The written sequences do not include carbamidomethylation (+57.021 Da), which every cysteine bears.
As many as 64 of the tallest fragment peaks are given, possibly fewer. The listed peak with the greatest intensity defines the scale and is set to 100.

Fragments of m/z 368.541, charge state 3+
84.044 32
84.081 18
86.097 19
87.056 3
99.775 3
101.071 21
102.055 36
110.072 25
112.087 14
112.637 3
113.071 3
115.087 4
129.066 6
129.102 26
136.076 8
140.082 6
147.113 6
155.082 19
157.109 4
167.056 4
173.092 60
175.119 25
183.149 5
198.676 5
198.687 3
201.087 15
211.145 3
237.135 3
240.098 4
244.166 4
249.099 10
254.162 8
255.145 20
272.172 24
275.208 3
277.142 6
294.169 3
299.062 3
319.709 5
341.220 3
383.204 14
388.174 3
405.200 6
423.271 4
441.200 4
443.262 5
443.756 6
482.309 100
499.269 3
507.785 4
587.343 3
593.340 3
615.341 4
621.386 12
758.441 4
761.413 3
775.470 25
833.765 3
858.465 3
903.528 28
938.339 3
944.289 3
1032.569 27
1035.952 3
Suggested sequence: AEQHRPLPR
Posterior probability: 0.99
Formula: C47H78N18O13; Calculated mass: 1102.5996 Da; Backbone bonds with an ion: 7 of 8; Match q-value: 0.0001; From protein: Putative rna binding motif protein 4,lark (G4V7B4); Observed mass: 1102.601 Da; Order not shown by the fragments: P6-L7
Peak annotations: imm(E-H2O) (84.04) | imm(L/I) (86.10) | imm(Q) (101.07) | imm(E) (102.06) | imm(H) (110.07) | imm(R-NH3) (112.09) | y1-H2O (157.11) | a2 (173.09) | y1 (175.12) | int. PL-CO (183.15) | b2 (201.09) | int. PL (211.15) | y2-H2O (254.16) | y2-NH3 (255.15) | y2 (272.17) | int. HR (294.17) | y5 2+ (319.71) | y7-NH3 2+ (443.76) | y4 (482.31) | y8-H2O 2+ (507.79) | y5-NH3 (621.39) | y6-NH3 (758.44) | y6 (775.47) | y7 (903.53) | y8 (1032.57)

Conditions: The sample was prepared from Schistosoma mansoni. enzyme=trypsin.